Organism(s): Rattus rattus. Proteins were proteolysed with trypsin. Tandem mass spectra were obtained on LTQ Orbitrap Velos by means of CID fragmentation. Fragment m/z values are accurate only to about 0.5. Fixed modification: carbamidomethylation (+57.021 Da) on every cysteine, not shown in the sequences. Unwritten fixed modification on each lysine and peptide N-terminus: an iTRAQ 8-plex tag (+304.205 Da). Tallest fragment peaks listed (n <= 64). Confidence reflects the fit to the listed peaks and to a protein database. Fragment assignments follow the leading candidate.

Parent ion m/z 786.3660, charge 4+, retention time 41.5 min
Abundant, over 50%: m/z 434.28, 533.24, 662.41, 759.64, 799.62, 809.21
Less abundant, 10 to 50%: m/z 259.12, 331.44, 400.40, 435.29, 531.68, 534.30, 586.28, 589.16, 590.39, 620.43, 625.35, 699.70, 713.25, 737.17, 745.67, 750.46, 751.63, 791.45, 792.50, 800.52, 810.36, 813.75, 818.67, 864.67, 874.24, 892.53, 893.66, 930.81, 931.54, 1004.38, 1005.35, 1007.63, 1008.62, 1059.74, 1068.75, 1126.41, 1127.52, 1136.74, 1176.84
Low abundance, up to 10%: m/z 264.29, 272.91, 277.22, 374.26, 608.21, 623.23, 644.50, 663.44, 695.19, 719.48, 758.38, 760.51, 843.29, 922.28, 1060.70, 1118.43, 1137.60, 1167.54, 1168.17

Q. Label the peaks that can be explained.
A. 533.24: b2; 662.41: b3; 434.28: b1; 759.64: y12 2+; 809.21: y13 2+; 799.62: y6; 892.53: b5; 791.45: b4; 930.81: y15 2+; 813.75: b11 2+; 1004.38: y16 2+; 1068.75: y17 2+; 1007.63: b6; 1136.74: b7; 1126.41: y18 2+; 400.40: y6 2+; 1176.84: y19 2+ or y9; 534.30: b2 13C; 331.44: y2; 893.66: b5 13C; 800.52: y6 13C; 1008.62: b6 13C; 792.50: b4 13C; 435.29: b1 13C; 663.44: b3 13C; 1137.60: b7 13C; 695.19: y11 2+; 644.50: b3-H2O; 1167.54: y19-H2O 2+

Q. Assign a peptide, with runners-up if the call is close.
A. EVEETDEM(ox)DQVELVDFDPNQERR
Assignment confidence: 0.99

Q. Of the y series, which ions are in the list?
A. y2, y6, y11, y12, y13, y15, y16, y17 and y18.

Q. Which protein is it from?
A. DnaJ homolog subfamily A member 1 (Dnaja1, P63036, Rattus norvegicus), residues 351 to 373.